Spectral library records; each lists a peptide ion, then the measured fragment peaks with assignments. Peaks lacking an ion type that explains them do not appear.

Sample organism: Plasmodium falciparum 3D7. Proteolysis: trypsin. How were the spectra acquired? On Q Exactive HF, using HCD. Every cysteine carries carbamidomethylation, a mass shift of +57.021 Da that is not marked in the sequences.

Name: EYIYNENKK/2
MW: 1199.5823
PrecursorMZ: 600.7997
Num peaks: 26
84.045 113 imm. E-H2O
84.082 360 imm. K-NH3
86.097 999 imm. L/I
102.056 97 a1
129.103 596 y1-H2O
130.087 124 y1-NH3
136.076 692 imm. Y
147.113 253 y1
226.084 55 internal NE-H2O
243.147 71 internal NK
244.093 125 internal NE
265.118 721 a2
275.104 76 b2-H2O
275.210 75 y2
278.116 90 internal YN
293.113 217 b2
358.140 43 internal NEN
372.228 49 y3-NH3
389.252 96 y3
407.160 52 internal YNE
518.296 54 y4
615.313 64 y5-NH3
632.343 191 y5
778.379 53 y6-NH3
795.405 262 y6
908.493 83 y7
Confidence in the match: 99%

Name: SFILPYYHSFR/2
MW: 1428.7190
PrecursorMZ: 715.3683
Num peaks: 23
110.072 326 imm. H
120.081 412 imm. F
136.076 411 imm. Y
175.119 258 y1
207.113 630 a2
225.098 67 internal HS
233.129 165 internal PY-CO
235.108 985 b2
261.123 114 internal PY
301.129 51 internal YH
348.192 251 b3
409.216 86 y3
424.184 69 internal PYY
485.231 129 y7^2
529.250 69 y4-NH3
546.275 152 y4
692.316 45 y5-NH3
709.342 175 y5
872.402 159 y6
952.433 88 y7-NH3
969.457 999 y7
1082.538 231 y8
1195.620 48 y9
Confidence in the match: 99%

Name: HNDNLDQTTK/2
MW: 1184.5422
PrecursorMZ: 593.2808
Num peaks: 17
84.045 63 imm. Q-NH3
84.081 187 imm. K-NH3
86.097 78 imm. L/I
101.072 51 imm. Q
110.072 999 imm. H
129.102 155 y1-H2O
130.087 110 y1-NH3
147.113 113 y1
230.078 41 internal ND
248.159 59 y2
252.109 124 b2
349.207 39 y3
460.238 55 y4-NH3
481.178 52 b4
709.295 66 b6
837.346 46 b7
1048.496 52 y9
Confidence in the match: 99%